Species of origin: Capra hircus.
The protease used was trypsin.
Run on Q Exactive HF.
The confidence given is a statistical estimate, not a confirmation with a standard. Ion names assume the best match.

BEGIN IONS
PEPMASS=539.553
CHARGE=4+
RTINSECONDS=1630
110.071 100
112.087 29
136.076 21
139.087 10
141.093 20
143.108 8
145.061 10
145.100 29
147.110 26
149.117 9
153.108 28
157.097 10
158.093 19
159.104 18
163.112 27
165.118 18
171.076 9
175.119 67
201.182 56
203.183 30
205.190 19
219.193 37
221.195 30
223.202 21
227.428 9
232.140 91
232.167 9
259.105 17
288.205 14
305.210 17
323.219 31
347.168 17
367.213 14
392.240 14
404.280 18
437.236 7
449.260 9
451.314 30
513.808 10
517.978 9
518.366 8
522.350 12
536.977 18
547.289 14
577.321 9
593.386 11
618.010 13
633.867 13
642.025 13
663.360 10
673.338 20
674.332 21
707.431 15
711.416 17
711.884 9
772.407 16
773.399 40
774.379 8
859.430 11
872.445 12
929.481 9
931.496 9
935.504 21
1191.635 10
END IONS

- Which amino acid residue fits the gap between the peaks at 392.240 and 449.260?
  Difference 57.020, in line with glycine (G) (residue mass 57.021).

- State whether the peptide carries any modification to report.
  Yes, the peptide carries an iTRAQ 8-plex tag on the N-terminus and deamidation on N15.

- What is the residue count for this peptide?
  The peptide is 17 residues long.

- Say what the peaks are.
  y1 +R at 175.119 | y2 +G at 232.140 | y3 +N(+0.98) at 347.168 | y5 +TV at 547.289 | y8 +PLD at 872.445 | y12^2 at 663.360 | y13^2 +P at 711.884 | b1 +(+304.21)-S at 392.240 | b2 +G at 449.260 | b3 +Q at 577.321 | b4^2 +R at 367.213 | b7^2 +PPV at 513.808 | b12^3 at 536.977 | b15^3 +TVN(+0.98) at 642.025 | y1-NH3 at 158.093 | b9-NH3^2 at 633.867 | R-NH3 immonium at 112.087 | whole tag at 305.210

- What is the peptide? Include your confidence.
  (+304.21)-SGQRPPVTRPLDTVN(+0.98)GR
Confidence in the match: 0.99